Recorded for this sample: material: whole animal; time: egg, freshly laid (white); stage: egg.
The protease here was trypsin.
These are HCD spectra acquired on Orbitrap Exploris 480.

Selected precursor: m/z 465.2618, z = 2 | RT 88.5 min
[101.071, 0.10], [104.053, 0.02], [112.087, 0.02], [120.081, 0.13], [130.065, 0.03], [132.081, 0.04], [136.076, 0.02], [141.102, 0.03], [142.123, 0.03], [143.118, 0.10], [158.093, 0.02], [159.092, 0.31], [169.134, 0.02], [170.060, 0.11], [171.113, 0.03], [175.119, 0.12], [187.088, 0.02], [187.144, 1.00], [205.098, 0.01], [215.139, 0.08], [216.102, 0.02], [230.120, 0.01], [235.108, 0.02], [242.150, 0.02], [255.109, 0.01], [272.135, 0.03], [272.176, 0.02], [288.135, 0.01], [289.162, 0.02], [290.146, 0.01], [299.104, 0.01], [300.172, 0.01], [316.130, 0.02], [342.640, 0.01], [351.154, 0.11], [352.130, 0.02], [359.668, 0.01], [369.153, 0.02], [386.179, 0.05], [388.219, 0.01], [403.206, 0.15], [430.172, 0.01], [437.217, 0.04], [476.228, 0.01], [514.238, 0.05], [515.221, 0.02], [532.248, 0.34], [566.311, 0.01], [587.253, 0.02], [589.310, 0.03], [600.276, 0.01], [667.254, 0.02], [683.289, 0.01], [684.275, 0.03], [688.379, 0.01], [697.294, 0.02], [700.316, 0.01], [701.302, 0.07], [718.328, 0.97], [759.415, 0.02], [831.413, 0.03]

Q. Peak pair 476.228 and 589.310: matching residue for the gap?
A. Delta = 113.082; match: leucine or isoleucine (L/I) (residue mass 113.084).

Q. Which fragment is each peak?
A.
y1 +R	175.119
y2 +D	290.146
y3 +W	476.228
y4 +L	589.310
y5 +V	688.379
y6 +A	759.415
b2 +GL	171.113
b3 +A	242.150
y1-NH3	158.093
y2-H2O	272.135
a2	143.118
Imm-R-NH3	112.087
Imm-W	159.092

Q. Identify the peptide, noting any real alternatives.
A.
1. GLAVLWDR (prob. 99%)

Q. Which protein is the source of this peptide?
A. Lethal giant larvae homologue 2 domain-containing protein (A0A8R2R4Y7), residues 236 to 243; number of other genes with the same peptide: 5.

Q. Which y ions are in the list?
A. y1, y2, y3, y4, y5 and y6.

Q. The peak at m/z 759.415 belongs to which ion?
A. Peak at m/z 759.415, assigned y6: the last 6 residues (AVLWDR), charge 1+.

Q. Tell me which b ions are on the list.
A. b2 and b3.